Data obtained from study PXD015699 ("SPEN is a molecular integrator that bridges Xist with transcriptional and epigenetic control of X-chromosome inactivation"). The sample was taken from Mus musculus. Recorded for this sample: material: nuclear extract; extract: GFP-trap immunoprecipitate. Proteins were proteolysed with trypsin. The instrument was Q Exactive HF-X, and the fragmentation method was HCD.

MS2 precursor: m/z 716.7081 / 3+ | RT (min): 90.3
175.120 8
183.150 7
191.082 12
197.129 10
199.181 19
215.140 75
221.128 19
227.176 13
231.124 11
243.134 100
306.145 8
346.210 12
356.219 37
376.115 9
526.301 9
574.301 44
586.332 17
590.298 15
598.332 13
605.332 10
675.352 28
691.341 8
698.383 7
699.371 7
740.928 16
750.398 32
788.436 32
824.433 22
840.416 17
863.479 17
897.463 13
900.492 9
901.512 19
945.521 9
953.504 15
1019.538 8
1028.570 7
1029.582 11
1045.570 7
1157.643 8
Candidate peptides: {"LELIMDEM(+15.99)KQILTPMAQK": "55%", "LELIM(+15.99)DEMKQILTPMAQK": "45%"}
These differ only in where the modification sits.
What each peak is under the best match:
int LI-CO	199.181
a2	215.140
int LI	227.176
b2	243.134
y3	346.210
b3	356.219
y5	574.301
y6	675.352
y7	788.436
y14²⁺	840.416
y8	901.512
y16²⁺	953.504
y9	1029.582